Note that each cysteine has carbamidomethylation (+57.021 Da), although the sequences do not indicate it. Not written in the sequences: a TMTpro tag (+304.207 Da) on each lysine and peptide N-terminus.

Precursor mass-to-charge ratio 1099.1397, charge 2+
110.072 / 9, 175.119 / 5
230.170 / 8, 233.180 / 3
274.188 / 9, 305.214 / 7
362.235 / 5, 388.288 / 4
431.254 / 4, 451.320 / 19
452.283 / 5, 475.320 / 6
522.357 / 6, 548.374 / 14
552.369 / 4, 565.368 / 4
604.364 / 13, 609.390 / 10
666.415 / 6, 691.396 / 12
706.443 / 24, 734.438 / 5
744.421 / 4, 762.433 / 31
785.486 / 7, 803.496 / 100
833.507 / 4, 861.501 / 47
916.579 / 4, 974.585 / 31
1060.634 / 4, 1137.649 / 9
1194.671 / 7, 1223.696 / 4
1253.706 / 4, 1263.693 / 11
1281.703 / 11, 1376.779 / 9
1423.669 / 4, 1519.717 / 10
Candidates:
* GLESAVIYGSLPPGTK, 99%
Calculated monoisotopic mass: 2196.2651 Da; Precursor error: -0.1 ppm; Explained intensity: 81%; Source protein: ATP-dependent RNA helicase SUPV3L1, mitochondrial (SUPV3L1, Q8IYB8); Location: 389-404; Protein's organism: Homo sapiens; Observed mass: 2196.265 Da
Peaks accounted for:
* 451.320 = y1
* 552.369 = y2
* 609.390 = y3
* 706.443 = y4
* 803.496 = y5
* 916.579 = y6
* 1060.634 = y8
* 1223.696 = y9
* 362.235 = b1
* 475.320 = b2
* 604.364 = b3
* 691.396 = b4
* 762.433 = b5
* 861.501 = b6
* 974.585 = b7
* 1137.649 = b8
* 1194.671 = b9
* 1281.703 = b10
* 785.486 = y5-H2O
* 744.421 = b5-H2O
* 1263.693 = b10-H2O
* 1376.779 = b11-H2O
* 734.438 = a5
* 833.507 = a6
* 1253.706 = a10
* 305.214 = cleaved tag

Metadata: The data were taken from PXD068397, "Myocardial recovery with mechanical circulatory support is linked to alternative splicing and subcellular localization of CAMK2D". In terms of species, the sample is from Homo sapiens. Peptides were generated by digestion with trypsin. Acquisition instrument: Q Exactive HF-X. Note that fragments of known charge are reported as if singly charged.